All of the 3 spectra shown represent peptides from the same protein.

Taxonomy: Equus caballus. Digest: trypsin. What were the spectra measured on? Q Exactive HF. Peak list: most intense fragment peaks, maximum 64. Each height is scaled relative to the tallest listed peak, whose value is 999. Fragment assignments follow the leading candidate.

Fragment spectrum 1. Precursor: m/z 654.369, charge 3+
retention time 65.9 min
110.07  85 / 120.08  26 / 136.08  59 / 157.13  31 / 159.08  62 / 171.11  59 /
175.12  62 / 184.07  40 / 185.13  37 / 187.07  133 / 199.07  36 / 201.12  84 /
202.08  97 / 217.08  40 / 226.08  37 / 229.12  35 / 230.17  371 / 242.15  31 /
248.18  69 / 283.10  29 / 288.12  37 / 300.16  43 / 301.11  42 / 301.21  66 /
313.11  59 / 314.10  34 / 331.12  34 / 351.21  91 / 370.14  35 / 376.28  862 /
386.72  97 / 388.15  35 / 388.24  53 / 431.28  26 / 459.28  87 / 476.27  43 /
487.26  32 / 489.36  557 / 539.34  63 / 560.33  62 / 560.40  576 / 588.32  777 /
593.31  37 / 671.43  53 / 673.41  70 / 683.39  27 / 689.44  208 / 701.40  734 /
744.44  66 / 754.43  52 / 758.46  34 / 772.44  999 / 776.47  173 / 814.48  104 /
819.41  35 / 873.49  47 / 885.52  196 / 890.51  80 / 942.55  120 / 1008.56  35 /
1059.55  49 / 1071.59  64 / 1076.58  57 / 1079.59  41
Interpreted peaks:
y1: 376.28
y2: 489.36
y3: 560.40
y4: 689.44
y5: 776.47
y6: 890.51
y8: 1076.58
b1: 301.21
b2: 388.24
b3: 459.28
b4: 588.32
b5: 701.40
b6: 772.44
b7: 885.52
b8: 942.55
b9: 1071.59
y4-H2O: 671.43
y5-H2O: 758.46
y6-NH3: 873.49
y8-NH3: 1059.55
b5-H2O: 683.39
b6-H2O: 754.43
a3: 431.28
a4: 560.33
a5: 673.41
a6: 744.44
internal LA-CO: 157.13
internal SA: 159.08
internal LG: 171.11
internal NS-H2O: 184.07
internal LA: 185.13
internal GE: 187.07
internal SE-H2O: 199.07
internal NS: 202.08
internal SE: 217.08
internal ALG: 242.15
internal GEN-H2O: 283.10
internal SAE: 288.12
internal LGE: 300.16
internal GEN: 301.11
internal ENS-H2O: 313.11
internal ENS: 331.12
internal GENS: 388.15
whole tag: 230.17
Peptide call: (+229.16)-ASAELALGENSEALK(+229.16), 99%

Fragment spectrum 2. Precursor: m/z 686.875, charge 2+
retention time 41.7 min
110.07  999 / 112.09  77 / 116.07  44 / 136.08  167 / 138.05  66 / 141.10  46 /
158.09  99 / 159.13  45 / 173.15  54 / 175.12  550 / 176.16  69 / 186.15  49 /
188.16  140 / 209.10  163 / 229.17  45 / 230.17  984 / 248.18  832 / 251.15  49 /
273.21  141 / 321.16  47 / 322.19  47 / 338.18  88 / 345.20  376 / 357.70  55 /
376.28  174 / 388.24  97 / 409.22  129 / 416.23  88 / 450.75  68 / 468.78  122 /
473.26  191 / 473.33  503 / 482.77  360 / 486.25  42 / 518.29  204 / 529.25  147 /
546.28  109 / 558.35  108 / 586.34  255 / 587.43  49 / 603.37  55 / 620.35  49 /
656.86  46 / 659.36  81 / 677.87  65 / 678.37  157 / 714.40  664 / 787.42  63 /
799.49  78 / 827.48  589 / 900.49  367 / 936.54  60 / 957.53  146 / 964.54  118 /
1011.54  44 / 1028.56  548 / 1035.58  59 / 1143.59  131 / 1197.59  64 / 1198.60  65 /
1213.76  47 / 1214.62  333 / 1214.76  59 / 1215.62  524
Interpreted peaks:
y1: 175.12
y2: 338.18
y3: 409.22
y4: 546.28
y5: 659.36
y6: 787.42
y8: 957.53
y9: 1028.56
b1: 345.20
b2: 416.23
b3: 473.26
b4: 586.34
b5: 714.40
b6: 827.48
b7: 964.54
b7(2+): 482.77
b8: 1035.58
b8(2+): 518.29
y1-NH3: 158.09
y2-NH3: 321.16
y4-NH3: 529.25
y9-NH3: 1011.54
a2: 388.24
a4: 558.35
a6: 799.49
a7: 936.54
prec-H2O(2+): 677.87
prec-NH3(2+): 678.37
internal HA: 209.10
internal LH: 251.15
internal LHA: 322.19
immonium H: 110.07
immonium R-NH3: 112.09
immonium Y: 136.08
whole tag: 230.17
Peptide call: (+229.16)-DAGLQLHAYR, 99%

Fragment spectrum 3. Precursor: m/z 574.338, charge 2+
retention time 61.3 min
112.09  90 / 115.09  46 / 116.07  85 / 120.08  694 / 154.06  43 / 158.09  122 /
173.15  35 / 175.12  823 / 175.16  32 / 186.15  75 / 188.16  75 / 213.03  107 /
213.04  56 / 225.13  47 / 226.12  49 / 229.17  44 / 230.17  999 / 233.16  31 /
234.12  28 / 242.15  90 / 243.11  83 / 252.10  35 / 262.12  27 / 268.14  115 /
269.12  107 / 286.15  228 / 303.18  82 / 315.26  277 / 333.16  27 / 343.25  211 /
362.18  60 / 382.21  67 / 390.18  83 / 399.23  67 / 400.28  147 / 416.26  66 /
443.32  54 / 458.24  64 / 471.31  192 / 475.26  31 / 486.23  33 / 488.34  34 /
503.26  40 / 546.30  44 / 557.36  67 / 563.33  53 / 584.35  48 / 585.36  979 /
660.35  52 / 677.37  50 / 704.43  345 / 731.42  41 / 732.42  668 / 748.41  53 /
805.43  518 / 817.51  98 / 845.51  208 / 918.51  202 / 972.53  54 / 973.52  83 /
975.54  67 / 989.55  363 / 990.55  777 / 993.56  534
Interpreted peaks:
y1: 175.12
y2: 303.18
y3: 416.26
y4: 563.33
y5: 677.37
y6: 748.41
y7: 805.43
b1: 343.25
b2: 400.28
b3: 471.31
b4: 585.36
b5: 732.42
b6: 845.51
y1-NH3: 158.09
y2-NH3: 286.15
y3-NH3: 399.23
y4-NH3: 546.30
y5-NH3: 660.35
a1: 315.26
a3: 443.32
a4: 557.36
a5: 704.43
a6: 817.51
internal NF-CO: 234.12
internal LQ: 242.15
internal GAN: 243.11
internal NF: 262.12
internal ANF: 333.16
internal GANF: 390.18
internal NFLQ: 503.26
immonium R-NH3: 112.09
immonium F: 120.08
whole tag: 230.17
Peptide call: (+229.16)-IGANFLQR, 99%

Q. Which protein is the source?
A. Aspartate aminotransferase, mitochondrial (GOT2, P08907).

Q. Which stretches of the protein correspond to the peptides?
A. ASAELALGENSEALK (79-93), IGANFLQR (111-118), DAGLQLHAYR (142-151).

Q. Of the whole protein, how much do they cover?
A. Covered residues: 33/401 (8%).